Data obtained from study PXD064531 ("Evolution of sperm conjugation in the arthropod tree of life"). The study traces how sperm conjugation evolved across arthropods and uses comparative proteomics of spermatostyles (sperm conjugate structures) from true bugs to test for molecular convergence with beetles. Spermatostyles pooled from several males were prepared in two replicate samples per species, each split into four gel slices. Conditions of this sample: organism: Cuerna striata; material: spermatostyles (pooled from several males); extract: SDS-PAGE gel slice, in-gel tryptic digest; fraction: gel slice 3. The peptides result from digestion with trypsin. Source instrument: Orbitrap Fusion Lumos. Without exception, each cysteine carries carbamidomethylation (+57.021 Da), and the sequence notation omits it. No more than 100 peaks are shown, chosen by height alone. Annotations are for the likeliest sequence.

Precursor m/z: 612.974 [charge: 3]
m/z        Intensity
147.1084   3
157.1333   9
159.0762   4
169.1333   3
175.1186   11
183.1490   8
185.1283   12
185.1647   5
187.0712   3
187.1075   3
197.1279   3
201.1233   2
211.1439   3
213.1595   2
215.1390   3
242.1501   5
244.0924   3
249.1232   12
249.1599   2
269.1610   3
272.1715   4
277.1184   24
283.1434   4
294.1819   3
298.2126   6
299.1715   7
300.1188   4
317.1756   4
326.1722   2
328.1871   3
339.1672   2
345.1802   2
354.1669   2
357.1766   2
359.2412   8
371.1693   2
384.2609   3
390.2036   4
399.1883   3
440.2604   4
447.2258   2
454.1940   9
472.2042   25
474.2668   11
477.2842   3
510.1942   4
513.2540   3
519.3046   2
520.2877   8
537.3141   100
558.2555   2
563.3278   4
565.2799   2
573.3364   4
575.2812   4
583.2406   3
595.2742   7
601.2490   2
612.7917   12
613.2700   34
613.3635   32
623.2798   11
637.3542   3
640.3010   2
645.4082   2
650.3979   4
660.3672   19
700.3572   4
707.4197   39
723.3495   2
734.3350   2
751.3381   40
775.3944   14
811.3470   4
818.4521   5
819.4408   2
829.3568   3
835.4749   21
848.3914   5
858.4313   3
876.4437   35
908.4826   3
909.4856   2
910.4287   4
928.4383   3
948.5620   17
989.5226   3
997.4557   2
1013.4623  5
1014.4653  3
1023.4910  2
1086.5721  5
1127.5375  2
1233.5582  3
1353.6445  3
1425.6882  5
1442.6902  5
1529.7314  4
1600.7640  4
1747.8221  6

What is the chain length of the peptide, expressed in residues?
Residue count: 17.

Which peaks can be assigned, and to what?
- y1+ +R, 175.1186
- y3+ +AI, 359.2412
- y4+ +D, 474.2668
- y5+ +V, 573.3364
- y6+ +S, 660.3672
- y7+ +D, 775.3944
- y8+ +T, 876.4437
- y9+ +L, 989.5226
- y10+ +P, 1086.5721
- b2+ +DA, 187.0712
- b5+ +ADH, 510.1942
- b6+ +L, 623.2798
- b7+ +Q, 751.3381
- b8+ +P, 848.3914
- y8-H2O+, 858.4313
- a2+, 159.0762

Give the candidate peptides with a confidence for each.
DAADHLQPLTDSVDAIR
Assignment confidence: near certain